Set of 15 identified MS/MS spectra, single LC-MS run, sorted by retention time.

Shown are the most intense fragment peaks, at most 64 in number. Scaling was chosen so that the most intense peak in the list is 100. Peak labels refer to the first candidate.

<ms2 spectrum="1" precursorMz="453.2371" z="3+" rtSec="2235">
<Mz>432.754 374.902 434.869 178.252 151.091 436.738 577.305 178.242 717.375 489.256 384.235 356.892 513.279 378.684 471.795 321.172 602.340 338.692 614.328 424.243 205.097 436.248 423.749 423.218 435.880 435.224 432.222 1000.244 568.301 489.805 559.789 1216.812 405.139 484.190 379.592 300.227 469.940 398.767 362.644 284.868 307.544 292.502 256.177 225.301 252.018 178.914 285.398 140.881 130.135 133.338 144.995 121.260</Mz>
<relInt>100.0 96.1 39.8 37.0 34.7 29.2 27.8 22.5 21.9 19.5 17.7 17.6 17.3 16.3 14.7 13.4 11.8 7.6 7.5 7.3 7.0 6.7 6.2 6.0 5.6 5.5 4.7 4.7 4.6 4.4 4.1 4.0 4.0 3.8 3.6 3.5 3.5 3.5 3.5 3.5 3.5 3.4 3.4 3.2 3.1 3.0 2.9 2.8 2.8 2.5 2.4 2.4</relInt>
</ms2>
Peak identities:
  205.097 y1
  256.177 b2
  321.172 b5(2+)
  378.684 b6(2+)
  384.235 b3
  423.218 y6(2+)
  435.224 b7(2+)
  489.256 y3
  513.279 b4
  568.301 b9-H2O(2+)
  577.305 b9(2+)
  602.340 y4
  717.375 y5
Matches:
1) RVQEQDLRQW (0.99)
Mods: none; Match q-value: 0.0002; Protein match: Chromodomain-helicase-DNA-binding protein 1-like (CHD1L, Q86WJ1)

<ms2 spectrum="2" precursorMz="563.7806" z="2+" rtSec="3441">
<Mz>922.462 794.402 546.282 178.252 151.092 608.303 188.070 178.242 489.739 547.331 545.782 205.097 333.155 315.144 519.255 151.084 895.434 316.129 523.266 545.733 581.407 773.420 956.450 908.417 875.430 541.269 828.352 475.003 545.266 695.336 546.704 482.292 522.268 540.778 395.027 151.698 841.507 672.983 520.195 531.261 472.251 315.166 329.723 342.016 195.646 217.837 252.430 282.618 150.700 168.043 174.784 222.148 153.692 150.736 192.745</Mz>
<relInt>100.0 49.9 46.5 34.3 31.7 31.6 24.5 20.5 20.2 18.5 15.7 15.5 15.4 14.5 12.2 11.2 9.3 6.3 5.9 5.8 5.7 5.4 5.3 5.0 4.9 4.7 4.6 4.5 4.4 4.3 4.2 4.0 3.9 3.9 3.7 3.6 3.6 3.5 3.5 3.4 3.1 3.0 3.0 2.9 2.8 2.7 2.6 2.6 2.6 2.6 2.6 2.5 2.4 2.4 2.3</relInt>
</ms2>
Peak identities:
  205.097 y1
  315.144 y2-H2O
  315.166 internal-SVQ
  316.129 y2-NH3
  333.155 y2
  519.255 y4
  608.303 b6
  695.336 b7
  794.402 b8
  922.462 b9
Matches:
1) KTSSGFSVQW (0.90)
Mods: none; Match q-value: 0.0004; Protein match: Nipped-B-like protein (NIPBL, Q6KC79)

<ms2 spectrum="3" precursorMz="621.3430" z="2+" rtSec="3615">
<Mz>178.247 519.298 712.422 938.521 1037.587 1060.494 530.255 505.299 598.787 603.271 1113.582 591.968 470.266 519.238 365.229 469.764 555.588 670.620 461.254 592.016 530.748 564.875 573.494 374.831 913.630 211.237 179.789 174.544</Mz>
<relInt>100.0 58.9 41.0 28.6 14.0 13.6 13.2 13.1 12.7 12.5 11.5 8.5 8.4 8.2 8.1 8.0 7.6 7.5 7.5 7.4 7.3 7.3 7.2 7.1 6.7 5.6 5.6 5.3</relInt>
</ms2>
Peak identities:
  461.254 b8-NH3(2+)
  469.764 b8(2+)
  470.266 b8(2+) 13C
  519.298 b9(2+)
  530.255 y4
  712.422 b6
  938.521 b8
  1037.587 b9
  1113.582 y9
Matches:
1) KLARGWPEVW (0.90)
Mods: none; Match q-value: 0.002; Protein match: Transport and Golgi organization protein 1 homolog (MIA3, Q5JRA6)

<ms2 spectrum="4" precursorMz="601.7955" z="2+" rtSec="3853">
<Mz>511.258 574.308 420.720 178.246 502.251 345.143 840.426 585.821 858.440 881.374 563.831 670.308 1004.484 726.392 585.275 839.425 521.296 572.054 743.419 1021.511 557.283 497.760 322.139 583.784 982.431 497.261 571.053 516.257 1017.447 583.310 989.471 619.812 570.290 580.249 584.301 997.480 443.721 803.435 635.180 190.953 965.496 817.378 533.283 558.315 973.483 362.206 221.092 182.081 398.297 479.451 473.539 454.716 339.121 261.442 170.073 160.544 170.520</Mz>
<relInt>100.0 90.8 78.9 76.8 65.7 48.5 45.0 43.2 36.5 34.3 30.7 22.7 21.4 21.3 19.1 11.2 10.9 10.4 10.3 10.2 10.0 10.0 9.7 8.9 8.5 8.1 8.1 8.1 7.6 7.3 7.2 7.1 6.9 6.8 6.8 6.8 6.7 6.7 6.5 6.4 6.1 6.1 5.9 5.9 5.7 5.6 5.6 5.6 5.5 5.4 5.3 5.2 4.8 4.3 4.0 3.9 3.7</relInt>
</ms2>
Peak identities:
  182.081 y1
  345.143 y2
  420.720 b7-H2O(2+)
  502.251 b8-H2O(2+)
  511.258 b8(2+)
  516.257 b4-NH3
  533.283 b4
  670.308 y5
  726.392 b6-NH3
  743.419 b6
  817.378 y6
  858.440 b7
  973.483 y7
  1004.484 b8-NH3
  1021.511 b8
Matches:
1) QTRFPLDYY (0.99)
Mods: none; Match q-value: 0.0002; Protein match: Ubiquitin-associated protein 2-like (UBAP2L, Q14157)

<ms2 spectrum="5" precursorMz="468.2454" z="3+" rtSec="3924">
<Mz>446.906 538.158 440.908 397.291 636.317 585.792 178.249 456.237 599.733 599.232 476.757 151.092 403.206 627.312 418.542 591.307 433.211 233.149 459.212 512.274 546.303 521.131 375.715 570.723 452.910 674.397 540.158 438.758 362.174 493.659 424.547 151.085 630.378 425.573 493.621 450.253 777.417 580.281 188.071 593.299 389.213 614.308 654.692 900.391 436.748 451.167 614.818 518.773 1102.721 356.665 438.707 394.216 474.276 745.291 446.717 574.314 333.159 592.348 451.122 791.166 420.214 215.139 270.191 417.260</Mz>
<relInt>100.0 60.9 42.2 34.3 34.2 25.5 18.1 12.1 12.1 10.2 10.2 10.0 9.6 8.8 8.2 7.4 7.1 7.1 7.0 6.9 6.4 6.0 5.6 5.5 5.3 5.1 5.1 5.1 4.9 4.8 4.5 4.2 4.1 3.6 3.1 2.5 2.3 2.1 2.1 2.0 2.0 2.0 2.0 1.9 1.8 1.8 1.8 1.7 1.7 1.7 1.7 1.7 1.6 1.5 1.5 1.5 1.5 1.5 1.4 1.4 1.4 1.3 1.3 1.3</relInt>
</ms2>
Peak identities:
  215.139 y2-H2O
  233.149 y2
  270.191 b2
  362.174 y3-H2O
  394.216 b6-H2O(2+)
  417.260 b3
  420.214 y7-H2O(2+)
  433.211 y4-H2O
  476.757 b7(2+)
  512.274 b8(2+)
  546.303 b4
  580.281 y5-H2O
  585.792 b9(2+)
  627.312 b10-H2O(2+)
  636.317 b10(2+)
  674.397 b5
Matches:
1) RIFEKMFAM(+15.99)TL (0.99)
Mods: oxidation on M9; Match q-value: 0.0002; Protein match: Nck-associated protein 1-like (NCKAP1L, P55160)

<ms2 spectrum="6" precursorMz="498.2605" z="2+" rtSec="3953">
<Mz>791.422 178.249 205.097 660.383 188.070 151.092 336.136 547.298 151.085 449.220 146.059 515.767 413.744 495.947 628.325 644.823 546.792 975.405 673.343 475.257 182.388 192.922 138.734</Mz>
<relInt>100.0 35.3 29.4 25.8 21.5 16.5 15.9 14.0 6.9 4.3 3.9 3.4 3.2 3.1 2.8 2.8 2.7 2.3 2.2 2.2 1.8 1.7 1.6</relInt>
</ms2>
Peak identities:
  205.097 y1
  336.136 y2
  449.220 y3
  547.298 b5
  660.383 b6
  791.422 b7
Matches:
1) RVYGALMW (0.90)
Mods: none; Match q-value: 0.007

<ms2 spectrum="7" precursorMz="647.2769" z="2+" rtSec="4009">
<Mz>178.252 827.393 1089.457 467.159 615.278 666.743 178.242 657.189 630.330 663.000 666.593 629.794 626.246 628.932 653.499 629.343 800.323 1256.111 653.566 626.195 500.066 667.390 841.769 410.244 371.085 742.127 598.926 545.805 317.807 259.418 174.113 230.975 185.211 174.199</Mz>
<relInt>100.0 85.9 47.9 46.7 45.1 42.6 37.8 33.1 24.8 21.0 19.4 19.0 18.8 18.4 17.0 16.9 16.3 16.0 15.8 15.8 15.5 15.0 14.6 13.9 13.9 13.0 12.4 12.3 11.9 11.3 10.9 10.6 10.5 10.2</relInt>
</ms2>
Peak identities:
  467.159 y3
  615.278 precursor-CH4SO(2+)
  800.323 y6
  827.393 b7
  1089.457 b9
Matches:
1) KSYDYGIDM(+15.99)W (0.85)
2) other (0.15)
Mods: oxidation on M9; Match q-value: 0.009; Protein match: Serine/threonine-protein kinase PRP4 homolog (PRP4K, Q13523)

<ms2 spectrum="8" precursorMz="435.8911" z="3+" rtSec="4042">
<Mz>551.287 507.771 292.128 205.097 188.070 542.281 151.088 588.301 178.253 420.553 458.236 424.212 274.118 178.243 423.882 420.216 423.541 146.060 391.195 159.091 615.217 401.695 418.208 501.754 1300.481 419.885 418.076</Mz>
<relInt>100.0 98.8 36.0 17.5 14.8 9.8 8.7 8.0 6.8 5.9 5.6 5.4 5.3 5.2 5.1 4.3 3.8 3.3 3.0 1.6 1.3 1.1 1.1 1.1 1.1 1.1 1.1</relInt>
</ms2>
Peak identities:
  159.091 imm(W)
  205.097 y1
  274.118 y2-H2O
  292.128 y2
  391.195 y3
  401.695 b6(2+)
  458.236 b7(2+)
  507.771 b8(2+)
  542.281 b9-H2O(2+)
  551.287 b9(2+)
Matches:
1) KTRDDWLVSW (0.90)
Mods: none; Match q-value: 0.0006; Protein match: DNA-dependent protein kinase catalytic subunit (PRKDC, P78527)

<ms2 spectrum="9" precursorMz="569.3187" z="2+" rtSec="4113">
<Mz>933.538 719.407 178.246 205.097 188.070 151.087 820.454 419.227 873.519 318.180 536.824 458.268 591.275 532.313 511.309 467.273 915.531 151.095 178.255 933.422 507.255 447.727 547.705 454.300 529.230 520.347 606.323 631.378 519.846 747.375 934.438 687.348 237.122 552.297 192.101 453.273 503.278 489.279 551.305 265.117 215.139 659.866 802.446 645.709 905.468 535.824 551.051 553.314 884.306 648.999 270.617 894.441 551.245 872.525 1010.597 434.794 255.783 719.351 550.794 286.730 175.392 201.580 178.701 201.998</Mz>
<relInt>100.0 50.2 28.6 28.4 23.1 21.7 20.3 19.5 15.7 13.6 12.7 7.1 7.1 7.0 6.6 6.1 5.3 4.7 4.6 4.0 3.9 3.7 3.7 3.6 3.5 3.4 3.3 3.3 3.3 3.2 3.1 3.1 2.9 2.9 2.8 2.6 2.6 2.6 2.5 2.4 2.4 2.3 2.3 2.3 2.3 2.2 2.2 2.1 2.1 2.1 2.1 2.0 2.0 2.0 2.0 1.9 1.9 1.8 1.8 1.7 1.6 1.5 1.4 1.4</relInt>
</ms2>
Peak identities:
  205.097 y1
  215.139 internal-IT
  237.122 a2
  265.117 b2
  318.180 y2
  419.227 y3
  458.268 b8-H2O(2+)
  467.273 b8(2+)
  507.255 b4
  532.313 y4
  606.323 b5
  631.378 y5
  719.407 b6
  802.446 b7-H2O
  820.454 b7
  873.519 y7
  915.531 b8-H2O
  933.538 b8
Matches:
1) YTNKVITLW (0.99)
Mods: none; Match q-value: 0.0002

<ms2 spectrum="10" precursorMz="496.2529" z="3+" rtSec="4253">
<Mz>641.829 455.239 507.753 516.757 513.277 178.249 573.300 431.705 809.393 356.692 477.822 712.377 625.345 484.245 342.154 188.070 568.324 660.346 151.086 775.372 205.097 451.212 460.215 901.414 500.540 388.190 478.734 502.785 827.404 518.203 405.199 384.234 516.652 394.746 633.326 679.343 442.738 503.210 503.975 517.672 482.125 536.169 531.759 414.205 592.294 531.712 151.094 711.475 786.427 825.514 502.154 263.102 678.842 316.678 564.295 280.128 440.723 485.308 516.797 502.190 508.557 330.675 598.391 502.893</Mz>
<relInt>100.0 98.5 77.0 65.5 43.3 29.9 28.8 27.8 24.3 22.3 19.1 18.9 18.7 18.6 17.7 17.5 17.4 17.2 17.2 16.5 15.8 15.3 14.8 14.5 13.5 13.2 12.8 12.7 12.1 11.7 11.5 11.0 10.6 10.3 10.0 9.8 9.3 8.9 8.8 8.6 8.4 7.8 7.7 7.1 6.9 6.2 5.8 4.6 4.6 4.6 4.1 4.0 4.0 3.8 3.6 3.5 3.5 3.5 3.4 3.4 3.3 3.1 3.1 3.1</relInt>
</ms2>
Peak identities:
  205.097 y1
  263.102 internal-FD
  330.675 b5(2+)
  342.154 y2
  356.692 y6(2+)
  384.234 b3
  388.190 b6(2+)
  405.199 y7-H2O(2+)
  414.205 y7(2+)
  431.705 b7(2+)
  451.212 b8-H2O(2+)
  455.239 y3
  460.215 b8(2+)
  478.734 y8-H2O(2+)
  507.753 b9-H2O(2+)
  513.277 b4
  516.757 b9(2+)
  564.295 b10-H2O(2+)
  568.324 y4
  573.300 b10(2+)
  625.345 y5
  641.829 b11(2+)
  660.346 b5
  712.377 y6
  775.372 b6
  809.393 y7-H2O
  827.404 y7
  901.414 b8-H2O
Matches:
1) RVQEFDSGLLHW (0.99)
Mods: none; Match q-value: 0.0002; Protein match: AT-rich interactive domain-containing protein 1A (ARID1A, O14497)

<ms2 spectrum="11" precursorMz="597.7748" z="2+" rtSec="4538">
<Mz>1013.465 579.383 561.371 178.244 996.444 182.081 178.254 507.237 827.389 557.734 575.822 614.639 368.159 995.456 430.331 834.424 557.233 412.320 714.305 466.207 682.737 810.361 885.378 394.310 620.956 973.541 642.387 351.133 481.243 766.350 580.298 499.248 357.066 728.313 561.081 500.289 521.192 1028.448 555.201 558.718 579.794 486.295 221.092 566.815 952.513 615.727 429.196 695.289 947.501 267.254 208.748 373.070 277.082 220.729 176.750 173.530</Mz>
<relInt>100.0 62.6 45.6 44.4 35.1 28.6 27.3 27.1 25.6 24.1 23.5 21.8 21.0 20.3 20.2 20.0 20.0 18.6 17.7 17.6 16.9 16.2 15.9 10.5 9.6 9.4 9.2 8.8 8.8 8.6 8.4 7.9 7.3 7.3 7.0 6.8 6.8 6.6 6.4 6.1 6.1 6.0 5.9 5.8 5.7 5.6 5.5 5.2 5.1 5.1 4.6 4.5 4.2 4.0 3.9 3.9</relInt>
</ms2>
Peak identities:
  182.081 y1
  368.159 y2
  429.196 b4
  481.243 y3
  714.305 b7
  766.350 y6
  810.361 b8-NH3
  827.389 b8
  995.456 b9-H2O
  996.444 b9-NH3
  1013.465 b9
Matches:
1) ALDENGNLWY (0.90)
Mods: none; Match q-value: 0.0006; Protein match: Tectonin beta-propeller repeat-containing protein 1 (TECPR1, Q7Z6L1)

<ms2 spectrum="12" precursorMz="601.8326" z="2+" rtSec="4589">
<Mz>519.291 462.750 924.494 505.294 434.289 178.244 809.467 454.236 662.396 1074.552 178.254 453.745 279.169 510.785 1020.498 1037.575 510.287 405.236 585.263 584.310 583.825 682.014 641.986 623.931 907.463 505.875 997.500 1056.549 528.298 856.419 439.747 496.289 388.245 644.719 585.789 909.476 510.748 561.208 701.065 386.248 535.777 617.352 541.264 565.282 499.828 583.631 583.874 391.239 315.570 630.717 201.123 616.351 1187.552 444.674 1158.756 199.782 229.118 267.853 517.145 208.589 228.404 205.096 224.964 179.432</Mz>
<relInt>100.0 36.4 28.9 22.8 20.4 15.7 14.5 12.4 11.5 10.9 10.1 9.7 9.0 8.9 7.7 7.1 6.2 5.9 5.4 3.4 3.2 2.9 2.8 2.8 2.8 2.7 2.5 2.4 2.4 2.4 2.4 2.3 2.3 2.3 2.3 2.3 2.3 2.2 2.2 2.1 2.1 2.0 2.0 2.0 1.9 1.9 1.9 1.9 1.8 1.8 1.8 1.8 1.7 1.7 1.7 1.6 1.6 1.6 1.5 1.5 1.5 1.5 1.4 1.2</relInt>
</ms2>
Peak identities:
  201.123 internal-DL-CO
  229.118 internal-DL
  279.169 y2
  386.248 b3
  405.236 b6(2+)
  453.745 b7-H2O(2+)
  454.236 b7-NH3(2+)
  462.750 b7(2+)
  510.287 b8-H2O(2+)
  519.291 b8(2+)
  541.264 y4
  662.396 b5
  809.467 b6
  907.463 b7-NH3
  924.494 b7
  1037.575 b8
  1056.549 y8-H2O
  1074.552 y8
Matches:
1) KTRYIFDLF (0.99)
Mods: none; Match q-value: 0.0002; Protein match: Protein BUD31 homolog (BUD31, P41223)

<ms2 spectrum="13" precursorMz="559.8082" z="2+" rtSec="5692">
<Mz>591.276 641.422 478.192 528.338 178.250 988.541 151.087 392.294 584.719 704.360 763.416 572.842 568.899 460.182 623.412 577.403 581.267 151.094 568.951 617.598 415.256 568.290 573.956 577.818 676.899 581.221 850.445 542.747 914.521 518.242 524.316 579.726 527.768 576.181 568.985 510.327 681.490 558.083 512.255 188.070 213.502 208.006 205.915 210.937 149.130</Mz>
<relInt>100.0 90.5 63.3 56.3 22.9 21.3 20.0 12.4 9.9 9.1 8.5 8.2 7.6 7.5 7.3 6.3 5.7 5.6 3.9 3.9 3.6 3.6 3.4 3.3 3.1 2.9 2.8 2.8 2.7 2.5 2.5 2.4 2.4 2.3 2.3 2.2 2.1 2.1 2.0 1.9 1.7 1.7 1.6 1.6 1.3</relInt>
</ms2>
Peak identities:
  415.256 b4
  460.182 y4-H2O
  478.192 y4
  510.327 b5-H2O
  528.338 b5
  591.276 y5
  623.412 b6-H2O
  641.422 b6
  704.360 y6
  914.521 b9
Matches:
1) STIIIIDGTW (0.90)
Mods: none; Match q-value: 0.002; Protein match: tRNA-uridine aminocarboxypropyltransferase 2 (DTWD2, Q8NBA8)

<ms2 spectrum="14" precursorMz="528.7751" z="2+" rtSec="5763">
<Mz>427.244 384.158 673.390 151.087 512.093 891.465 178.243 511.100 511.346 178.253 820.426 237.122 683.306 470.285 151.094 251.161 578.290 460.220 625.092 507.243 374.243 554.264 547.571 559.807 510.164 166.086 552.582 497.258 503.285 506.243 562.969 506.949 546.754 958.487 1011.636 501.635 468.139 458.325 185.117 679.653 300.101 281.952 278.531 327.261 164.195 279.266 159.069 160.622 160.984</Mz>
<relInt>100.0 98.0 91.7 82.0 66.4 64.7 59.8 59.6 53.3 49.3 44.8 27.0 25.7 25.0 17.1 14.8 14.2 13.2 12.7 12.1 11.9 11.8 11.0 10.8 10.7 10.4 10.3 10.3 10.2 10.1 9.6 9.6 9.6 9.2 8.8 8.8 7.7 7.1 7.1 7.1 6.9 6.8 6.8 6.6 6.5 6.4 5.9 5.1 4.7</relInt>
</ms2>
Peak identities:
  166.086 y1
  237.122 y2
  374.243 b3
  384.158 y3
  503.285 b4
  554.264 y5
  673.390 b6
  683.306 y6
  820.426 b7
  891.465 b8
Matches:
1) IIFEGIM(+15.99)AF (0.99)
Mods: oxidation on M7; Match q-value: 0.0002; Protein match: Uridine-cytidine kinase-like 1 (UCKL1, Q9NWZ5)

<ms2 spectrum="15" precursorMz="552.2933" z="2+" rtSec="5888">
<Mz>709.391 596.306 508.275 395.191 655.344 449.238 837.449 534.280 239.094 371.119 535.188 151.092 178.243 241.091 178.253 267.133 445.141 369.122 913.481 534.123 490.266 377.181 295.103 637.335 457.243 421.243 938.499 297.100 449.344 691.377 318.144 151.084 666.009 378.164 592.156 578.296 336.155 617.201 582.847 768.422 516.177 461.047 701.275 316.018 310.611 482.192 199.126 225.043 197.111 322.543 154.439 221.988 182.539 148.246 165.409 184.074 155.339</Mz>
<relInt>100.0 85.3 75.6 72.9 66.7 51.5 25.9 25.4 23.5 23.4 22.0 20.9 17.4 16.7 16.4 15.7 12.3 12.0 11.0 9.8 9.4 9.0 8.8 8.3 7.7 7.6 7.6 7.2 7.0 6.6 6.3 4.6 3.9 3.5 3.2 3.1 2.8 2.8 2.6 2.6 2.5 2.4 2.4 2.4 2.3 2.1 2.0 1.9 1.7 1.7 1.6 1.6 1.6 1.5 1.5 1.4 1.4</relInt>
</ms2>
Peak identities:
  267.133 y2
  318.144 b3-H2O
  336.155 b3
  377.181 y3-H2O
  378.164 y3-NH3
  395.191 y3
  421.243 a4
  449.238 b4
  490.266 y4-H2O
  508.275 y4
  578.296 b5-H2O
  596.306 b5
  637.335 y5-H2O
  655.344 y5
  691.377 b6-H2O
  709.391 b6
  768.422 y6
  837.449 b7
  913.481 y7-H2O
  938.499 b8
Matches:
1) ATYIFLQTF (0.99)
Mods: none; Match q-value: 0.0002; Protein match: Transmembrane protein 41B (TMEM41B, Q5BJD5)

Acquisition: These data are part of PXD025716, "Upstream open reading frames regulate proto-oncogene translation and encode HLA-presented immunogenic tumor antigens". The sample analysed here came from Homo sapiens. The sample: material: CD34-enriched hematopoietic progenitor cells from mobilized blood; clinical group: benign (no hematological malignancy); extract: HLA class I peptides (W6/32 immunoaffinity); method: nano-LC-MS/MS, Orbitrap Fusion Lumos, CID, positive. The samples were not digested with a protease. Fragmentation = CID.